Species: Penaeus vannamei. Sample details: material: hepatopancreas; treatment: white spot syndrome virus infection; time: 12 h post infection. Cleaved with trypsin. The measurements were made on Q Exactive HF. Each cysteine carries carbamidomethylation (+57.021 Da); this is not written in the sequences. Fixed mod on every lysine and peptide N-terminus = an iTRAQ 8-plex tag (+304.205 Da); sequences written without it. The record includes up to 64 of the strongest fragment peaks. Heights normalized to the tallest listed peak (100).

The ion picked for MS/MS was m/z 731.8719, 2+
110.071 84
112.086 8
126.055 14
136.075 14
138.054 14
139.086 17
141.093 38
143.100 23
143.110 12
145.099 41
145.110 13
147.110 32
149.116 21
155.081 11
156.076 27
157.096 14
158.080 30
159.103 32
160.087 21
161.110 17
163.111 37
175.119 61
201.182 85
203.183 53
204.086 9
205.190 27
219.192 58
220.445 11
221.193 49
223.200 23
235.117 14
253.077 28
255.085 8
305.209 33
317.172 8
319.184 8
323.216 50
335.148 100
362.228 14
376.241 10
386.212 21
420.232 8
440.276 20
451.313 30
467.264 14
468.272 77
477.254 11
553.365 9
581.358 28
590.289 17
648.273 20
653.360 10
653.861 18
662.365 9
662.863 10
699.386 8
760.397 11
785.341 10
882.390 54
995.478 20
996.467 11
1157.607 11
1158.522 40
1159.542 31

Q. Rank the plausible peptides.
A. YLPHPTDCR (0.98)

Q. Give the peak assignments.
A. 110.07 imm(H); 112.09 imm(R-NH3); 136.08 imm(Y); 175.12 y_1; 335.15 y_2; 440.28 a_1; 468.27 b_1; 553.37 a_2; 581.36 b_2; 648.27 y_5; 785.34 y_6; 882.39 y_7; 995.48 y_8

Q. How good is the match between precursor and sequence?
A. Calculated m/z: 731.8743; error: -3.3 ppm.